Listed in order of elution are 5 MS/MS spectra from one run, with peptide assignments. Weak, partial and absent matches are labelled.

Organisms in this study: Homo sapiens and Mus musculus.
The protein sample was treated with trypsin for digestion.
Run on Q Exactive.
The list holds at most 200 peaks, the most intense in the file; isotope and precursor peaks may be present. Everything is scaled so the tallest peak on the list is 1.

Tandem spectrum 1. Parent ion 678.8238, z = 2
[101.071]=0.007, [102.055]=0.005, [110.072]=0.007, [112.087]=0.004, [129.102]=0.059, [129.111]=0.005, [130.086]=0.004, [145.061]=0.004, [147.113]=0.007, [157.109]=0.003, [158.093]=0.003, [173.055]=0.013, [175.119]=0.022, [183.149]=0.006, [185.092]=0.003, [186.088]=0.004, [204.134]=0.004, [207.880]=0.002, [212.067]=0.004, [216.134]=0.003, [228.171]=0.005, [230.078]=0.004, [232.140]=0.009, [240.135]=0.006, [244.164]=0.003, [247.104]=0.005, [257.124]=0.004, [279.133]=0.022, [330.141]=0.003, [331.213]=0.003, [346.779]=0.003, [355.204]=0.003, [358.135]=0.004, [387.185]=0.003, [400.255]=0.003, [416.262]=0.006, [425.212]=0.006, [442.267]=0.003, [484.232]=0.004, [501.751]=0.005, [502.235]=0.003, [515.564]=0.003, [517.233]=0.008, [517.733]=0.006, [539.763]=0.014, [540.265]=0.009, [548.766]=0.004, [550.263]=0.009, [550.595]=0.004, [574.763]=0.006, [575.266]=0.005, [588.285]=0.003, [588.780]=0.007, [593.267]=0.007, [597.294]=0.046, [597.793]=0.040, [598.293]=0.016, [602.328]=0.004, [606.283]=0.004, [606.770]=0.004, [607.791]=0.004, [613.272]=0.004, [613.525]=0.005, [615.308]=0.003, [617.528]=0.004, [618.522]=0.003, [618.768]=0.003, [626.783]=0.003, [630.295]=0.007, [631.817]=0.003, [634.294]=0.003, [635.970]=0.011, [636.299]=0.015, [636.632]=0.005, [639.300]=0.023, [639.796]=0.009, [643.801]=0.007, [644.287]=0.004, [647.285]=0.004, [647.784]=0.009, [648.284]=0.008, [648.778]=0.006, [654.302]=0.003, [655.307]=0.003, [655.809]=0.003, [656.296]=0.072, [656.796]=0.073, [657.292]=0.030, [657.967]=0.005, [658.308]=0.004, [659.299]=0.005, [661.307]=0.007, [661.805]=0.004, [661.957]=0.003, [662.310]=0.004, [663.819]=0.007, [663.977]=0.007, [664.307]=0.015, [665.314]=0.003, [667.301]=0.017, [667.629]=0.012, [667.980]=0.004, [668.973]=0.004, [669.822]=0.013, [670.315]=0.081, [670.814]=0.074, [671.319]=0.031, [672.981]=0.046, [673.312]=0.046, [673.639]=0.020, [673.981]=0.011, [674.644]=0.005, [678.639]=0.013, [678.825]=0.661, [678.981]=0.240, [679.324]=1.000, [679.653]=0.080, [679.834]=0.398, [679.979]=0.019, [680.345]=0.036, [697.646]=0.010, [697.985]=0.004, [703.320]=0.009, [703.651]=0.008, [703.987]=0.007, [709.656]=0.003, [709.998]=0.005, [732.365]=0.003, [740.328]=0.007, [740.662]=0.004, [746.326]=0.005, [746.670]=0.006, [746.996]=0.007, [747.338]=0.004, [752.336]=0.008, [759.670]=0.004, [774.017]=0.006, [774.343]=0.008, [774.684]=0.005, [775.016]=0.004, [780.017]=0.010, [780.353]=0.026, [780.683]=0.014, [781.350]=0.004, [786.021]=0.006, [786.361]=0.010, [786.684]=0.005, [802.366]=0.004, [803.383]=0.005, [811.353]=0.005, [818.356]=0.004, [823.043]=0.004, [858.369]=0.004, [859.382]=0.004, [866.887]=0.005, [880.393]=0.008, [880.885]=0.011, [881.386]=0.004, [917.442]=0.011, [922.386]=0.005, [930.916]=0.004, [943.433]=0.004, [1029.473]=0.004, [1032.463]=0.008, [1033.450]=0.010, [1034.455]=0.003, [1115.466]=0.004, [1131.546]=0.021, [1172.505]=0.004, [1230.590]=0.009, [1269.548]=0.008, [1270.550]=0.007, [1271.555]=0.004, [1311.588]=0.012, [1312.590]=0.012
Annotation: none
Proposed peptide: no peptide assigned

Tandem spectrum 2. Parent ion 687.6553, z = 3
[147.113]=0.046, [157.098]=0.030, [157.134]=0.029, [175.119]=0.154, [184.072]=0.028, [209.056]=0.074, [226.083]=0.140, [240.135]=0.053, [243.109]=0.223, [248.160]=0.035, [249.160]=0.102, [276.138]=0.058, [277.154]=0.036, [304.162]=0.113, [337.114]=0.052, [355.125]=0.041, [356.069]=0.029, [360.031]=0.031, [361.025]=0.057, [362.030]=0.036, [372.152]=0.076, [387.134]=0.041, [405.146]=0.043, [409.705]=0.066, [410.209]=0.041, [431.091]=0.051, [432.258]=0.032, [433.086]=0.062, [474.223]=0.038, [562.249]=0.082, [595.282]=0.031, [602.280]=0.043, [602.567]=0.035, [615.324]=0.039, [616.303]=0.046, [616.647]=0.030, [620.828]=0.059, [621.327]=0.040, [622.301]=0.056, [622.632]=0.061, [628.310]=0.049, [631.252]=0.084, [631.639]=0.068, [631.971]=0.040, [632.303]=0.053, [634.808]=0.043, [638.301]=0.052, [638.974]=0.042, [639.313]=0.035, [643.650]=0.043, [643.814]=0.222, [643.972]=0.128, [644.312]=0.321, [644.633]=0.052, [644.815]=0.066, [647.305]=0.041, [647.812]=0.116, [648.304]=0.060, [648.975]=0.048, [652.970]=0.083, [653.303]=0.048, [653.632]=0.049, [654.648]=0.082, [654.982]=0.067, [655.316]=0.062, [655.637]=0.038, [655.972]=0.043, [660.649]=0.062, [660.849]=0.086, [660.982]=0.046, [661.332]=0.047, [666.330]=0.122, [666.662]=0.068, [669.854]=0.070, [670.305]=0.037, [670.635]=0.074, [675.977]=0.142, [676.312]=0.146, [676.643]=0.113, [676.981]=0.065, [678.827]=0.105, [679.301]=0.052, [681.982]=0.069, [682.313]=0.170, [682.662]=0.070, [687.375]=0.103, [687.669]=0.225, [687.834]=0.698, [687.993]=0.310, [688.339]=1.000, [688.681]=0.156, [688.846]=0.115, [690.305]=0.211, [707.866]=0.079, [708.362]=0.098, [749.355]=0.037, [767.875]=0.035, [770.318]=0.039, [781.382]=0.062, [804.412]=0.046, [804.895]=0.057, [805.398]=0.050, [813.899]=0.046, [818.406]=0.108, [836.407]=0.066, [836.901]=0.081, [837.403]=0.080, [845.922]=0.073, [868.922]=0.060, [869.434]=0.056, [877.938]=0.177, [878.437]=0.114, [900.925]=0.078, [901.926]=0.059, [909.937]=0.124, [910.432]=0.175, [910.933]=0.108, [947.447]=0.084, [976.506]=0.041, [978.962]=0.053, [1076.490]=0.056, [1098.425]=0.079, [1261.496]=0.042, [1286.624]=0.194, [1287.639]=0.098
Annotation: 175.119 y1, 304.162 y2, 562.249 y4, 690.305 y5, 818.406 y6, 409.705 y6 2+, 947.447 y7, 474.223 y7 2+, 1076.490 y8, 595.282 y9 2+, 1286.624 y10, 643.814 y10 2+, 707.866 y11 2+, 781.382 y12 2+, 909.937 y14 2+, 243.109 b2, 372.152 b3, 634.808 y10-H2O 2+, 836.407 y13-H2O 2+, 836.901 y13-NH3 2+, 877.938 y14-CH4SO 2+, 900.925 y14-H2O 2+, 226.083 b2-NH3, 355.125 b3-NH3, 666.330 precursor-CH4SO 3+, 681.982 precursor-NH3 3+, 387.134 internal EQM(ox)-H2O, 405.146 internal EQM(ox), 410.209 y6 2+ isotope, 644.312 y10 2+ isotope, 644.815 y10 2+ 2nd isotope, 666.662 precursor-CH4SO 3+ isotope, 708.362 y11 2+ isotope, 837.403 y13-NH3 2+ isotope, 878.437 y14-CH4SO 2+ isotope, 910.432 y14 2+ isotope, 910.933 y14 2+ 2nd isotope, 1287.639 y10 isotope
Proposed peptide: NQEQM(ox)KPLEEKQEEER [99%]
Cleavages seen: 13 of 15
Organism: Homo sapiens

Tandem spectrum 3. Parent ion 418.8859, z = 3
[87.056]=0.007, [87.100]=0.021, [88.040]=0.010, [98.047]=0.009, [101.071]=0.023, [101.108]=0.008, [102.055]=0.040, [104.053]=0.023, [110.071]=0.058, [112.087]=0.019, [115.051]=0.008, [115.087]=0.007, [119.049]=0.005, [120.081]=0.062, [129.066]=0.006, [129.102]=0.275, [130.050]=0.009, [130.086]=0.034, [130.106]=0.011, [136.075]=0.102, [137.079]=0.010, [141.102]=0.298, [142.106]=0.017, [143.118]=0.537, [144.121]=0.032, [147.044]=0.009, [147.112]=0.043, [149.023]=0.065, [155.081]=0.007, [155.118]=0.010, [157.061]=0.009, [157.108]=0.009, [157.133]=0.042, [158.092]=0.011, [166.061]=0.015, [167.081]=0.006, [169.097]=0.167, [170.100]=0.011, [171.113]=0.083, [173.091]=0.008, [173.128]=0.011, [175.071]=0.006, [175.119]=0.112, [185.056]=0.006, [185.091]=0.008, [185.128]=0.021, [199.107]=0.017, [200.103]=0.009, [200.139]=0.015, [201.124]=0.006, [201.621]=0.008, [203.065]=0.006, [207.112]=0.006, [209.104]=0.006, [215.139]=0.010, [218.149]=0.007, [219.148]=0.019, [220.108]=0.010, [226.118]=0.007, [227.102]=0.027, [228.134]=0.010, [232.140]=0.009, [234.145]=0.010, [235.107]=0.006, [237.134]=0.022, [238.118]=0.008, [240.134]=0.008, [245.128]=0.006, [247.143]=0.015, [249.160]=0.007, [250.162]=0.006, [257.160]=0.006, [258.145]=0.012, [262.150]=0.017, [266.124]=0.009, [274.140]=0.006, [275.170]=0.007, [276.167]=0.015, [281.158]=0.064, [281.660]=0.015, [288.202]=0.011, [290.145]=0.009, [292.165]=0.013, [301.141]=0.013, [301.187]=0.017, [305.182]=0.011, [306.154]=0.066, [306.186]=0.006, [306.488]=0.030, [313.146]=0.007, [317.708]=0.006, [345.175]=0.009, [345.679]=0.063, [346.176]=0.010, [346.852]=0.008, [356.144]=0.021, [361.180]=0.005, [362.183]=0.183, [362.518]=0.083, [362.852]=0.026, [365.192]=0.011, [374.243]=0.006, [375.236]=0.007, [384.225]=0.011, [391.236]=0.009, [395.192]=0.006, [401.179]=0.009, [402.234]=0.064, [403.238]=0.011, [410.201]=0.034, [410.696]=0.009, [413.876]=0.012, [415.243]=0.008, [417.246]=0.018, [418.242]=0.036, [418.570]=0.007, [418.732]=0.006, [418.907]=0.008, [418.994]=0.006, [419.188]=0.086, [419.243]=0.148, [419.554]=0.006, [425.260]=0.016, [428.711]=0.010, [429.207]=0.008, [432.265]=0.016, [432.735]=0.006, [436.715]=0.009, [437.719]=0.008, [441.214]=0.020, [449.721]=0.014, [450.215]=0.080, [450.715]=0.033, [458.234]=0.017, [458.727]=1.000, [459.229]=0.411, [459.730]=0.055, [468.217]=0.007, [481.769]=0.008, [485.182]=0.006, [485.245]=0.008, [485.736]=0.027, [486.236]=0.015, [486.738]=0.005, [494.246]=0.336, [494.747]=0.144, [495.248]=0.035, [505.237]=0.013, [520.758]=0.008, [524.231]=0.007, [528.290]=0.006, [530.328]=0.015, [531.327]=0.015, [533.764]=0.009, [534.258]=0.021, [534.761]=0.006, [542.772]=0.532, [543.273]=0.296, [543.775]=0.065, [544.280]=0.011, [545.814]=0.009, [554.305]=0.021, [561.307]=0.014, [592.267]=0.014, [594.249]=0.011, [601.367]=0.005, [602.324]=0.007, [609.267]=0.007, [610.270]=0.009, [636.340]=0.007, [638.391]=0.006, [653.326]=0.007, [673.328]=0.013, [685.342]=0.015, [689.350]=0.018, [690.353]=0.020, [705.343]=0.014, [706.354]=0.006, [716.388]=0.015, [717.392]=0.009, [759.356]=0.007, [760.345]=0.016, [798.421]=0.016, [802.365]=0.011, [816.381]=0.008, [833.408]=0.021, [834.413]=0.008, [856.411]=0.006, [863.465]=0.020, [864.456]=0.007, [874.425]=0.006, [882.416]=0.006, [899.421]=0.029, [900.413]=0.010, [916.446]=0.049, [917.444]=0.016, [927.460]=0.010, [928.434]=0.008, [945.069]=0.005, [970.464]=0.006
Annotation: 175.119 y1, 276.167 y2, 432.265 y3, 561.307 y4, 281.158 y4 2+, 690.353 y5, 345.679 y5 2+, 410.201 y6 2+, 916.446 y7, 458.727 y7 2+, 494.246 y8 2+, 542.772 y9 2+, 362.183 y9 3+, 171.113 b2, 157.108 y1-H2O, 158.092 y1-NH3, 415.243 y3-NH3, 673.328 y5-NH3, 802.365 y6-NH3, 899.421 y7-NH3, 449.721 y7-H2O 2+, 450.215 y7-NH3 2+, 970.464 y8-NH3, 485.245 y8-H2O 2+, 485.736 y8-NH3 2+, 533.764 y9-H2O 2+, 534.258 y9-NH3 2+, 143.118 a2, 141.102 internal PA-CO, 169.097 internal PA, 199.107 internal PE-CO, 227.102 internal PE, 356.144 internal PEE, 395.192 internal PAPE, 524.231 internal PAPEE, 102.055 imm E, 112.087 imm R-NH3, 142.106 internal PA-CO isotope, 144.121 a2 isotope, 170.100 internal PA isotope, 281.660 y4 2+ isotope, 362.518 y9 3+ isotope, 362.852 y9 3+ 2nd isotope, 450.715 y7-NH3 2+ isotope, 459.229 y7 2+ isotope, 459.730 y7 2+ 2nd isotope, 486.236 y8-NH3 2+ isotope, 486.738 y8-NH3 2+ 2nd isotope, 494.747 y8 2+ isotope, 495.248 y8 2+ 2nd isotope, 534.761 y9-NH3 2+ isotope, 543.273 y9 2+ isotope, 543.775 y9 2+ 2nd isotope, 544.280 y9 2+ 3rd isotope, 917.444 y7 isotope
Proposed peptide: GIPAPEEERTR [99%]
Cleavages seen: 9 of 10

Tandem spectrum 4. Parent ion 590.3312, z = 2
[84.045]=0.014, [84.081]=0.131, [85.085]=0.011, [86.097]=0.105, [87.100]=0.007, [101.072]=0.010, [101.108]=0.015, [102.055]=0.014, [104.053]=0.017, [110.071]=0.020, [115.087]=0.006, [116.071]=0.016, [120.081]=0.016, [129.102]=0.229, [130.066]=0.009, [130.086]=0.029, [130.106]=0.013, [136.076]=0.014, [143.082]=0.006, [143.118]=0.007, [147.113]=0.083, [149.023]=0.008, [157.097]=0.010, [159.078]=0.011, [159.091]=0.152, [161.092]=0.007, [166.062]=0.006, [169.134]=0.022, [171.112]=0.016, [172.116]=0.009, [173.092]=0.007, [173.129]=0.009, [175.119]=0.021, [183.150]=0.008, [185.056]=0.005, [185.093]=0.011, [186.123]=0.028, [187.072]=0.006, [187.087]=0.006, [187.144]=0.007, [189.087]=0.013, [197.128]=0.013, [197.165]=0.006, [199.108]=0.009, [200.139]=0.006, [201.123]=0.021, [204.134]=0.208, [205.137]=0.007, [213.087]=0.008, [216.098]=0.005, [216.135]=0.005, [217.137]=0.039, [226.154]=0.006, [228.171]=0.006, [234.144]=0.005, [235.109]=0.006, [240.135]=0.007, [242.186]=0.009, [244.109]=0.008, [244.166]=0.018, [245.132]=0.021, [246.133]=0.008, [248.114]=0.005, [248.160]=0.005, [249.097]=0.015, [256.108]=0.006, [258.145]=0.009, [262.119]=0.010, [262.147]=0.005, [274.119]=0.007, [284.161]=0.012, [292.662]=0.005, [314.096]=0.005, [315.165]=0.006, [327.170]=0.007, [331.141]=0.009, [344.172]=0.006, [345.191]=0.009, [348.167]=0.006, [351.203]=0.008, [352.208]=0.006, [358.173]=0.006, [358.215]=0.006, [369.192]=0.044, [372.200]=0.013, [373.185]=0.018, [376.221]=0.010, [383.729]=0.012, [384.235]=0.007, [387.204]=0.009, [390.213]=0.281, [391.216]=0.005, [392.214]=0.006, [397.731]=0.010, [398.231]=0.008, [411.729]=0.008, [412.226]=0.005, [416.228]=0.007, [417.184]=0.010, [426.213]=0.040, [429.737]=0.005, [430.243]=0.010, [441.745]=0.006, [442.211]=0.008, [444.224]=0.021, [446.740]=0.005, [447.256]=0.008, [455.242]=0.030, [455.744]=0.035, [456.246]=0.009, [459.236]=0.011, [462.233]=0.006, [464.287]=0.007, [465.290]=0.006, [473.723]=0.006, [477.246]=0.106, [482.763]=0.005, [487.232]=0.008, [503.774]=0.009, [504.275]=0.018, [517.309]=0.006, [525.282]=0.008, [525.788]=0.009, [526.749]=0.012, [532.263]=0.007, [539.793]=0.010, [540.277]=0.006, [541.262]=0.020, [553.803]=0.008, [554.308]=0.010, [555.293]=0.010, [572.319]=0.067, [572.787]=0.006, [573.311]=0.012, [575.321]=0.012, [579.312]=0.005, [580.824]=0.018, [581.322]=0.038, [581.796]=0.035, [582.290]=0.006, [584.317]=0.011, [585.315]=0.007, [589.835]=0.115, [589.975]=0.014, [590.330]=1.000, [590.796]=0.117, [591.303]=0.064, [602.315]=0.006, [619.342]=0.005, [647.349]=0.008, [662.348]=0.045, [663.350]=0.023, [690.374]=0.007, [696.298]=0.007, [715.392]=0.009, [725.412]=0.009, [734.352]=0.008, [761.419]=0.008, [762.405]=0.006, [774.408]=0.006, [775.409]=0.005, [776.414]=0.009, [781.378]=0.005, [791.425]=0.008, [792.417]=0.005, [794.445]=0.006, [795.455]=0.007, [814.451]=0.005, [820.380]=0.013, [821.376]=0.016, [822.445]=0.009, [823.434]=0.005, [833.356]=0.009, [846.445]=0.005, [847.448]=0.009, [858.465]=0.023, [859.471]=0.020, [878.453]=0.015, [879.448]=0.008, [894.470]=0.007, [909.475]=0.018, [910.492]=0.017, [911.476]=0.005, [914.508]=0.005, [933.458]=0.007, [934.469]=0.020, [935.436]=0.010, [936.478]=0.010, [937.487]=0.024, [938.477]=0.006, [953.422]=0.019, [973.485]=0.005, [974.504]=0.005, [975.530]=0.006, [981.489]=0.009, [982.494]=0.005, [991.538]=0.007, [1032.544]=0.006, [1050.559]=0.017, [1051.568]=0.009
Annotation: none
Proposed peptide: unassigned

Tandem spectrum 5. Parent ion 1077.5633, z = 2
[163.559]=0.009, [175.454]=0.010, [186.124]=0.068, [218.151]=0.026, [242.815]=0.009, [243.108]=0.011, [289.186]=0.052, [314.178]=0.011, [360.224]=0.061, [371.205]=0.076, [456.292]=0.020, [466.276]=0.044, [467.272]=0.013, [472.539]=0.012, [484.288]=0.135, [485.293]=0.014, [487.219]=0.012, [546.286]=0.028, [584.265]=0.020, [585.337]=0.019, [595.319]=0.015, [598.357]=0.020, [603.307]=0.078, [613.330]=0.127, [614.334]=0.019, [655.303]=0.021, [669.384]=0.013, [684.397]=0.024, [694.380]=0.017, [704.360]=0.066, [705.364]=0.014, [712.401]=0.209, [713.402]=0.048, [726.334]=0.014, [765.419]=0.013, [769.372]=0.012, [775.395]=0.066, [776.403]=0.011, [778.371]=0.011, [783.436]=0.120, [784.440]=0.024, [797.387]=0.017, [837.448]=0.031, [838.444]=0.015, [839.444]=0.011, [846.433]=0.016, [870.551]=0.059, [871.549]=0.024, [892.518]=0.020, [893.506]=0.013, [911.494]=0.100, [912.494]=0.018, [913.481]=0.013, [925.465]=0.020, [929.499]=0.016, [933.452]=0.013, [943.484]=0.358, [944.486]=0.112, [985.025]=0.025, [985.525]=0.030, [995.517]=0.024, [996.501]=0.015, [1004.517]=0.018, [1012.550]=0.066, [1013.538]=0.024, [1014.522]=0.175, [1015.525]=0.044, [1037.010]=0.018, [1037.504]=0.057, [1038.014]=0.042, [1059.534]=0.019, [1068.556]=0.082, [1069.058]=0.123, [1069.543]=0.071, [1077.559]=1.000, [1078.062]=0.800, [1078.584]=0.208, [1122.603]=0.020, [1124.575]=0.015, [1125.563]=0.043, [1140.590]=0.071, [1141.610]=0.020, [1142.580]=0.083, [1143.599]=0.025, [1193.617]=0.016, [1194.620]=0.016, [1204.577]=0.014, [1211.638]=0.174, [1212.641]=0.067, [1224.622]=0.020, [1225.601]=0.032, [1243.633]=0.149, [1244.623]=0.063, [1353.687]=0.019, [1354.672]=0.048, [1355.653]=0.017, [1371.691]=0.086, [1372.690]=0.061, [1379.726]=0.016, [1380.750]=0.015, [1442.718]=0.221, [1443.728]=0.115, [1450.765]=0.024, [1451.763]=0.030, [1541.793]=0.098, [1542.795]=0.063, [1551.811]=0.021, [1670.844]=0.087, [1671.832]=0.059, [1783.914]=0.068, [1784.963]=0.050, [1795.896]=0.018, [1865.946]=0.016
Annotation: 218.151 y2, 289.186 y3, 360.224 y4, 546.286 y6, 603.307 y7, 704.360 y8, 775.395 y9, 846.433 y10, 943.484 y11, 1014.522 y12, 1142.580 y13, 1243.633 y14, 1371.691 y15, 1442.718 y16, 1541.793 y17, 1670.844 y18, 1783.914 y19, 985.025 y21 2+, 243.108 b4, 371.205 b5, 484.288 b6, 613.330 b7, 712.401 b8, 783.436 b9, 911.494 b10, 1012.550 b11, 1140.590 b12, 1211.638 b13, 1379.726 b15, 1450.765 b16, 1551.811 b17, 1865.946 b21, 1004.517 b23 2+, 925.465 y11-H2O, 996.501 y12-H2O, 1124.575 y13-H2O, 1125.563 y13-NH3, 1225.601 y14-H2O, 1353.687 y15-H2O, 1354.672 y15-NH3, 466.276 b6-H2O, 595.319 b7-H2O, 694.380 b8-H2O, 765.419 b9-H2O, 995.517 b11-NH3, 1122.603 b12-H2O, 1193.617 b13-H2O, 456.292 a6, 585.337 a7, 1068.556 precursor-H2O 2+, 1069.058 precursor-NH3 2+, 1077.559 precursor 2+, 186.124 internal GK, 485.293 b6 isotope, 614.334 b7 isotope, 705.364 y8 isotope, 713.402 b8 isotope, 776.403 y9 isotope, 784.440 b9 isotope, 912.494 b10 isotope, 944.486 y11 isotope, 985.525 y21 2+ isotope, 1015.525 y12 isotope, 1078.062 precursor 2+ isotope, 1194.620 b13-H2O isotope, 1212.641 b13 isotope, 1372.690 y15 isotope, 1443.728 y16 isotope, 1451.763 b16 isotope, 1542.795 y17 isotope
Proposed peptide: GGAGKLEVAQTQAPAATGGEAAAK [99%]
Cleavages seen: 20 of 23
Organism: Homo sapiens